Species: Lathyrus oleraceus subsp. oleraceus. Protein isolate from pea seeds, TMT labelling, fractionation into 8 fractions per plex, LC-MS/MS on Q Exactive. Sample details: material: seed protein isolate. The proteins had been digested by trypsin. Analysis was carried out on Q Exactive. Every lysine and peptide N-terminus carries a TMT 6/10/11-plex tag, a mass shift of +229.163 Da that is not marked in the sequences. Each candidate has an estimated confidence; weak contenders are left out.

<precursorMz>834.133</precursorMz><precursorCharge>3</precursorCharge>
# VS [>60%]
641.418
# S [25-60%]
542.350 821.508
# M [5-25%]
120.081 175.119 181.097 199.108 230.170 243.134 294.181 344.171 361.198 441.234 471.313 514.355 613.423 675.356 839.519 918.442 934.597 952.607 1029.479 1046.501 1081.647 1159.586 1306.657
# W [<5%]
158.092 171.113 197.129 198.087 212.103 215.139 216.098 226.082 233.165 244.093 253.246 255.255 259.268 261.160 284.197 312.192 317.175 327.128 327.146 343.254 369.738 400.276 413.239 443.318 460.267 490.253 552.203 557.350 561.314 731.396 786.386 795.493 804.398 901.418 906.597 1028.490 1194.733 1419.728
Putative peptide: LGAAVPTIELFLQNENTVWR (99%)
PTMs: only the fixed ones; Formula: C112[13C]4H183N28[15N]O32; Calculated monoisotopic mass: 2499.3688 Da; Bonds covered: 18 of 19; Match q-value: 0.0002; Protein match: GLC7-interacting protein 2 (KIW84_061702, A0A9D4W6E2); Residues: 344-363
Labelled peaks:
120.081: Imm-F
158.092: y1-NH3
171.113: internal-AV
175.119: y1
181.097: internal-PT-H2O
197.129: internal-VP
198.087: internal-NT-H2O
199.108: internal-PT
215.139: internal-TI
216.098: internal-NT
226.082: internal-NE-H2O
230.170: tag ion
233.165: internal-LF-CO
243.134: internal-IE
244.093: internal-NE
261.160: internal-LF
294.181: internal-PTI-H2O
312.192: internal-PTI
343.254: b1
344.171: y2-NH3
361.198: y2
400.276: b2
441.234: internal-PTIE
443.318: a3
460.267: y3
471.313: b3
514.355: a4
542.350: b4
561.314: y4
613.423: a5
641.418: b5
675.356: y5
786.386: y6-H2O
804.398: y6
821.508: b7-H2O
839.519: b7
901.418: y7-NH3
918.442: y7
934.597: b8-H2O
952.607: b8
1028.490: y8-H2O
1029.479: y8-NH3
1046.501: y8
1081.647: b9
1159.586: y9
1194.733: b10
1306.657: y10
1419.728: y11